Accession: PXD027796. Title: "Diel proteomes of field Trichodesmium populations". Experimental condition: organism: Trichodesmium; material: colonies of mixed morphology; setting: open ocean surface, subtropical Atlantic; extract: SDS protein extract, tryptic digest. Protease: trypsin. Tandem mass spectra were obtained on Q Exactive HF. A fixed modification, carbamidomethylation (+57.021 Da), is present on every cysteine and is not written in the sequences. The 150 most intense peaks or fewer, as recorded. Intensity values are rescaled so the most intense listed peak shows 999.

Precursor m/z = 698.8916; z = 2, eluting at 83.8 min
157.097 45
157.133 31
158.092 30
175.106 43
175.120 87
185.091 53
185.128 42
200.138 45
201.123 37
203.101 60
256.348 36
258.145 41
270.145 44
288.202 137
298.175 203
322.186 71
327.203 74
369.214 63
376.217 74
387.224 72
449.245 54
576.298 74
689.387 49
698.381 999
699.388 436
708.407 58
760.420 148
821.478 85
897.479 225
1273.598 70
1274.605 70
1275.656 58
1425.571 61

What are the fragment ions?
376.217: y3, 576.298: y5, 689.387: y6, 760.420: y7, 897.479: y8, 449.245: y8(2+), 203.101: b2, 387.224: b4, 708.407: b7, 821.478: b8, 258.145: y2-NH3, 185.091: b2-H2O, 298.175: b3-H2O, 369.214: b4-H2O, 175.106: a2, 157.133: int. LA-CO, 185.128: int. LA, 322.186: int. ALH

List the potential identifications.
TTLALHAIAETQK
Chance of being right: 99%
Lower-ranked matches: -

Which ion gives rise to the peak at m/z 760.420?
The ion y7 accounts for m/z 760.420: the last 7 residues (AIAETQK), charge 1+.

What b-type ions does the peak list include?
b2, b4, b7 and b8.

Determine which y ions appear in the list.
y3, y5, y6, y7 and y8.